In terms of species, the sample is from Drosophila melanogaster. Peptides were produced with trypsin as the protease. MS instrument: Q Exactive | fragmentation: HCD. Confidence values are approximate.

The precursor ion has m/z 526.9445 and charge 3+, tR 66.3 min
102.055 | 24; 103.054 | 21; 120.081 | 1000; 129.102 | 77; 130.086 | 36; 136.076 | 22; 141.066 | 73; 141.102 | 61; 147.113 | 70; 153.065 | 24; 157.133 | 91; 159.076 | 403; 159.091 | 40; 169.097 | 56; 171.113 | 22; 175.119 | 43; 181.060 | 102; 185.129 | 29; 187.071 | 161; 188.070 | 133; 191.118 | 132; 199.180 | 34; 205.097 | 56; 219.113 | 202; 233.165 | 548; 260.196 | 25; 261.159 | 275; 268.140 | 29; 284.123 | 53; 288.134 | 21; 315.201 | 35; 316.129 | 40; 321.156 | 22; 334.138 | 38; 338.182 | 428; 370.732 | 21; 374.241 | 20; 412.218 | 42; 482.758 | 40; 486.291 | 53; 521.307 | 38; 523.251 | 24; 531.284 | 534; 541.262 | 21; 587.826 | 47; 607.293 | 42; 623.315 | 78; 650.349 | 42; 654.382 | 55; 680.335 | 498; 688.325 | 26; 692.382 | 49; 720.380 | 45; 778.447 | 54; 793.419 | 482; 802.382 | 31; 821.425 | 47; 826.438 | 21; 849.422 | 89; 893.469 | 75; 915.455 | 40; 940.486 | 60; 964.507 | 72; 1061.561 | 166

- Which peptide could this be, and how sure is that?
  DAFALPADKEFNLK
Confidence: 99%

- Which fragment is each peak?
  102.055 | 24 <imm. E>; 103.054 | 21 <none>; 120.081 | 1000 <imm. F>; 129.102 | 77 <y1-H2O>; 130.086 | 36 <y1-NH3>; 136.076 | 22 <none>; 141.066 | 73 <none>; 141.102 | 61 <PA-CO internal>; 147.113 | 70 <y1>; 153.065 | 24 <none>; 157.133 | 91 <AL-CO internal>; 159.076 | 403 <a2>; 159.091 | 40 <none>; 169.097 | 56 <PA internal>; 171.113 | 22 <none>; 175.119 | 43 <none>; 181.060 | 102 <none>; 185.129 | 29 <AL internal>; 187.071 | 161 <b2>; 188.070 | 133 <none>; 191.118 | 132 <AF-CO internal>; 199.180 | 34 <none>; 205.097 | 56 <none>; 219.113 | 202 <AF internal>; 233.165 | 548 <none>; 260.196 | 25 <y2>; 261.159 | 275 <y4^2+>; 268.140 | 29 <none>; 284.123 | 53 <PAD internal>; 288.134 | 21 <none>; 315.201 | 35 <none>; 316.129 | 40 <b3-H2O>; 321.156 | 22 <none>; 334.138 | 38 <b3>; 338.182 | 428 <none>; 370.732 | 21 <none>; 374.241 | 20 <y3>; 412.218 | 42 <PADK internal>; 482.758 | 40 <y8^2+>; 486.291 | 53 <none>; 521.307 | 38 <y4>; 523.251 | 24 <none>; 531.284 | 534 <y9^2+>; 541.262 | 21 <PADKE internal>; 587.826 | 47 <y10^2+>; 607.293 | 42 <none>; 623.315 | 78 <none>; 650.349 | 42 <y5>; 654.382 | 55 <none>; 680.335 | 498 <none>; 688.325 | 26 <PADKEF internal>; 692.382 | 49 <none>; 720.380 | 45 <none>; 778.447 | 54 <y6>; 793.419 | 482 <none>; 802.382 | 31 <none>; 821.425 | 47 <none>; 826.438 | 21 <none>; 849.422 | 89 <none>; 893.469 | 75 <y7>; 915.455 | 40 <none>; 940.486 | 60 <none>; 964.507 | 72 <y8>; 1061.561 | 166 <y9>

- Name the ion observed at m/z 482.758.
  m/z 482.758 is labelled y8^2+, which refers to the last 8 residues (ADKEFNLK), charge 2+.